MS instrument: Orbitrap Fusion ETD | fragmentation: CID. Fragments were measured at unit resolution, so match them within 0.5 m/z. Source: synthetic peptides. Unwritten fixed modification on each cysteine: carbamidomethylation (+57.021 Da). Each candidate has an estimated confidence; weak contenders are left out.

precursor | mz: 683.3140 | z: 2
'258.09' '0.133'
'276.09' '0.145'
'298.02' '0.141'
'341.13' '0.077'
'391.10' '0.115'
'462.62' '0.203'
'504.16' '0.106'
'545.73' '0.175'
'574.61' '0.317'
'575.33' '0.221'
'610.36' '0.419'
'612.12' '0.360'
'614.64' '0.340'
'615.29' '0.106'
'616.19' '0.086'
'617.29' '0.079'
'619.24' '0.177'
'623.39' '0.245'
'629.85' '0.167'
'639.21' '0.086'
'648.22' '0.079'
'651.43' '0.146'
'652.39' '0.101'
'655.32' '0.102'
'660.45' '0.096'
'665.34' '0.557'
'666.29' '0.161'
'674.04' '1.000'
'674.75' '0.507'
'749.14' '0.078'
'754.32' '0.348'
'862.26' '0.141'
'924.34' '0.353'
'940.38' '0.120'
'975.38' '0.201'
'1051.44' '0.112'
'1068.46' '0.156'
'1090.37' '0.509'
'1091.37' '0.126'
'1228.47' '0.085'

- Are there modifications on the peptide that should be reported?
  No, none.

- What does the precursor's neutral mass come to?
  Mass (neutral) 1364.613 Da, computed as (m/z − 1.00728) × 2.

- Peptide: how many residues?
  A total of 11 residues.

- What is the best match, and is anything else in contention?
  HCQADHLLDEK, confident, 99%

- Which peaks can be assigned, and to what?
  276.09 y2 | 391.10 y3 | 504.16 y4 | 754.32 y6 | 940.38 y8 | 1068.46 y9 | 1228.47 y10 | 614.64 y10 2+ | 298.02 b2 | 612.12 b5 | 749.14 b6 | 862.26 b7 | 975.38 b8 | 1090.37 b9 | 545.73 b9 2+ | 610.36 b10 2+ | 258.09 y2-H2O | 1051.44 y9-NH3 | 674.04 precursor-H2O 2+ | 1091.37 b9 13C